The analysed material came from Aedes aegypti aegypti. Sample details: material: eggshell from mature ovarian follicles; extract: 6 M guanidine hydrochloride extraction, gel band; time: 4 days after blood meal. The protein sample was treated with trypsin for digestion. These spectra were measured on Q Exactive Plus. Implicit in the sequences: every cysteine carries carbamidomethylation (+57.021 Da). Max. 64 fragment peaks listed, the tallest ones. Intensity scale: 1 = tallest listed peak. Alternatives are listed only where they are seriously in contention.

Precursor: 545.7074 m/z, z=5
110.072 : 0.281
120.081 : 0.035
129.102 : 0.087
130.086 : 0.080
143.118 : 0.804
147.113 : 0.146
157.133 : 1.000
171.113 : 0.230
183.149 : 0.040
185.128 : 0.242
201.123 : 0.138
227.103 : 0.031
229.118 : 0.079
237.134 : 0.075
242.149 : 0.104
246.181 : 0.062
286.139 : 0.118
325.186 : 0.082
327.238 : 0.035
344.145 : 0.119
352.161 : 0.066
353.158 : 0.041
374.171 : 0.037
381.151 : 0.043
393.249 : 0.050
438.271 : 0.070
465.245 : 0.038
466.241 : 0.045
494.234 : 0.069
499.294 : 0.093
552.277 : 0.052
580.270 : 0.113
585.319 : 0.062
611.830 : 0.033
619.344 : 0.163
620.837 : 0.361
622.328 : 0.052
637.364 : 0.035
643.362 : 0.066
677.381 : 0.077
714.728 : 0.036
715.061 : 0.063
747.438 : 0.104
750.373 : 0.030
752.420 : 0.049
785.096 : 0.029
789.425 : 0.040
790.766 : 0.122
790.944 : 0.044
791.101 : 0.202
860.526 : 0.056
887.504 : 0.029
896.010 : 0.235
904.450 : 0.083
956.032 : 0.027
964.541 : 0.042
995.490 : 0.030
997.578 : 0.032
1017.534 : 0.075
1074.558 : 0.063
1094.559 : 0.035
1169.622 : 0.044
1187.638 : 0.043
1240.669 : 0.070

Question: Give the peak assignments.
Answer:
a2	157.133
internal IG-CO	143.118
y11^2+	620.837
immonium H	110.072
b2	185.128
y16^2+	896.010
internal IG	171.113
y21^3+ isotope	791.101
y5	619.344
y1	147.113
internal LD-CO	201.123
y21^3+	790.766
internal DLD	344.145
internal GLD	286.139
b3	242.149
y6	747.438
y8^2+	499.294
y1-H2O	129.102
internal PIN	325.186
y1-NH3	130.086
internal LD	229.118
y12^2+	677.381
internal VH	237.134
internal PINL	438.271
y11	1240.669
internal DVH	352.161
y17^3+	643.362
y19^3+ isotope	715.061
y2	246.181
y10^2+	585.319
y7	860.526
y3	393.249
y20^3+	752.420
y14^2+	790.944
y10	1169.622
internal AGDH	381.151
y17^2+	964.541
internal LDVH	465.245
internal PEF	374.171
y19^3+	714.728
immonium F	120.081
y11-H2O^2+	611.830
y8	997.578
internal PE	227.103
y16-NH3^2+	887.504
y17-NH3^2+	956.032

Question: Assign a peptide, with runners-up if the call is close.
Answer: AIGLDLDVHPINLIAGDHLKPEFVK
Probability correct: 99%

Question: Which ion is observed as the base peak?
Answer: The ion a2 gives the peak at m/z 157.133; it corresponds to the first 2 residues (AI), charge 1+, minus CO.